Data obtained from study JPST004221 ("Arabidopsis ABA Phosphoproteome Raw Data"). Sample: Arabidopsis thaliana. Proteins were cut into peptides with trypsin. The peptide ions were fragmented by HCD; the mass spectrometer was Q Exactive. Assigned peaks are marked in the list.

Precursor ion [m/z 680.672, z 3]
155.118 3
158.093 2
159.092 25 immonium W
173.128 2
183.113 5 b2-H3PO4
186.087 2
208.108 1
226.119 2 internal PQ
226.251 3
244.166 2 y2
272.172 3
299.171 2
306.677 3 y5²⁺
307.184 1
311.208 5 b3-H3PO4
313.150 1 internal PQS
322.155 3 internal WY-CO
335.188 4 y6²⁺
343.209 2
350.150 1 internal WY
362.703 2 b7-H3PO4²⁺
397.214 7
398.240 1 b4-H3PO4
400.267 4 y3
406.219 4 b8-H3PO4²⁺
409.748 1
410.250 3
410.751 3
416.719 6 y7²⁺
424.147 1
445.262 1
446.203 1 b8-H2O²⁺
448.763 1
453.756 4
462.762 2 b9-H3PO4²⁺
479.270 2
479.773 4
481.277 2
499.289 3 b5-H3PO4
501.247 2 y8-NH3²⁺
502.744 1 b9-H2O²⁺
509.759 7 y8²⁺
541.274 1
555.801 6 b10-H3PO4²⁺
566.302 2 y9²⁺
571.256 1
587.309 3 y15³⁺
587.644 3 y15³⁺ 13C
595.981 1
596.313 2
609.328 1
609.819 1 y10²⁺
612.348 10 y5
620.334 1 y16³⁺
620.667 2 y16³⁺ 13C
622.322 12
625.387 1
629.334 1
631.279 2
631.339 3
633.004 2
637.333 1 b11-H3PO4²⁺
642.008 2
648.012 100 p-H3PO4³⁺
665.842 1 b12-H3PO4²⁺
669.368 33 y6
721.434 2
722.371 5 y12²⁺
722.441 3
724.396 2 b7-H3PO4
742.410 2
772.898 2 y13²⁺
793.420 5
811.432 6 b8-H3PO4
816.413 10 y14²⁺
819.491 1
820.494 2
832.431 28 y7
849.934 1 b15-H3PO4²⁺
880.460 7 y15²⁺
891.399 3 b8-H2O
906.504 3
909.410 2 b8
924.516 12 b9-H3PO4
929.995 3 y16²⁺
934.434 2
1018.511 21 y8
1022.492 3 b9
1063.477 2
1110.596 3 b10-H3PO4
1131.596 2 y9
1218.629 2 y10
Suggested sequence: T(ph)VKSTPQSIWYGPDRPK
Confidence: 99%
Modified residues: phosphorylation on T1 | Chemical formula: C89H139N24O29P | Monoisotopic mass: 2038.9877 Da | Bond coverage: 13 of 16 | Neutral mass: 2038.994 Da